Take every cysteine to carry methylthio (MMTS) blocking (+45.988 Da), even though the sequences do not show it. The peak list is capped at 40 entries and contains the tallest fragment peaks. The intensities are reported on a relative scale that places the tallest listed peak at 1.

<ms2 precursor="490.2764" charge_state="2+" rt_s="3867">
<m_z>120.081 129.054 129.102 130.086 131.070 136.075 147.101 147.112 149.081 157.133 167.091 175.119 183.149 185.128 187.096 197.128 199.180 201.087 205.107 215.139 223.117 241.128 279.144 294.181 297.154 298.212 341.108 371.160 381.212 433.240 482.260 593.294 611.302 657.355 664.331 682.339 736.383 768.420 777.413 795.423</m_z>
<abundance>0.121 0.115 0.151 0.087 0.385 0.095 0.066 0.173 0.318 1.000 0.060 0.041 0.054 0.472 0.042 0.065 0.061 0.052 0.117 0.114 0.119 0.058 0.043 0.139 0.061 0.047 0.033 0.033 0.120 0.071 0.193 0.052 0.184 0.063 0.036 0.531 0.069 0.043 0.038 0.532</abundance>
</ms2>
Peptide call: ALLAETSFK - 0.99
Formula: C45H74N10O14
Calculated mass: 978.5386 Da
Mass error: -0.4 ppm
Bond coverage: 7 of 8
Measured neutral mass: 978.538 Da
Order not shown by the fragments: A1-L2
Peak identities:
147.112 y1
294.181 y2
381.212 y3
482.260 y4
611.302 y5
682.339 y6
795.423 y7
185.128 b2
298.212 b3
129.102 y1-H2O
130.086 y1-NH3
593.294 y5-H2O
664.331 y6-H2O
777.413 y7-H2O
157.133 a2
201.087 internal AE
120.081 Imm-F

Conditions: The sample was taken from Marchantia polymorpha. The digest was prepared with trypsin. The spectra come from Orbitrap Exploris 480, and fragmentation was by HCD.